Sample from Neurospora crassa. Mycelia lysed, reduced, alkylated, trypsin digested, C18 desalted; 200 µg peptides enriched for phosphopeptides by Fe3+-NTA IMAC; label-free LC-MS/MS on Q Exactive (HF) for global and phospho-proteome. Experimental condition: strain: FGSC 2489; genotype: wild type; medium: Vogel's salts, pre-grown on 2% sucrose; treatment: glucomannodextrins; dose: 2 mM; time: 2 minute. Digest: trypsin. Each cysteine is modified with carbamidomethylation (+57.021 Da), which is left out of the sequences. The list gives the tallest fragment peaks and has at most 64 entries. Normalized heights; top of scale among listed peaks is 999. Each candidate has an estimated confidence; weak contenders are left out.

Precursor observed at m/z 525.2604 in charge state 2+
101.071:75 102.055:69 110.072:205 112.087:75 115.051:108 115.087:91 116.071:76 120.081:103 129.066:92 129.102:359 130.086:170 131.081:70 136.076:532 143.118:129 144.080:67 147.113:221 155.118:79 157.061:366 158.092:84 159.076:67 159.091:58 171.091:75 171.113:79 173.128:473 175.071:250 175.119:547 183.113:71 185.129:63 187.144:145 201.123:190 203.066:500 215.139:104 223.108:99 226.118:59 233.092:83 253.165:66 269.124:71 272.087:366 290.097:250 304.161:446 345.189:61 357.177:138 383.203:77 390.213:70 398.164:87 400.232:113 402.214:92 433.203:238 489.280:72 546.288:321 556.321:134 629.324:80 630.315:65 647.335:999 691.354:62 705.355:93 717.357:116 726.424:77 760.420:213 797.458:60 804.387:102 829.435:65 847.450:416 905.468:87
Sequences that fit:
* SDSLTLEER [99%]
Elemental formula: C42H72N12O19
Calculated monoisotopic mass: 1048.5037 Da
Bond coverage: 7 of 8
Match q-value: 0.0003
Protein match: Cell division control protein 10 (NCU03515, Q1K4P2)
Order taken from the database: S1-D2
Identified fragments:
ion	m/z
E immonium	102.055
R-NH3 immonium	112.087
y1-NH3	158.092
internal-SL-CO	173.128
a2	175.071
y1	175.119
internal-SL-H2O	183.113
internal-LT-CO	187.144
internal-SL	201.123
b2	203.066
internal-LT	215.139
b3-H2O	272.087
b3	290.097
y2	304.161
y3	433.203
y4	546.288
y5-H2O	629.324
y5-NH3	630.315
y5	647.335
y6	760.420
y7-H2O	829.435
y7	847.450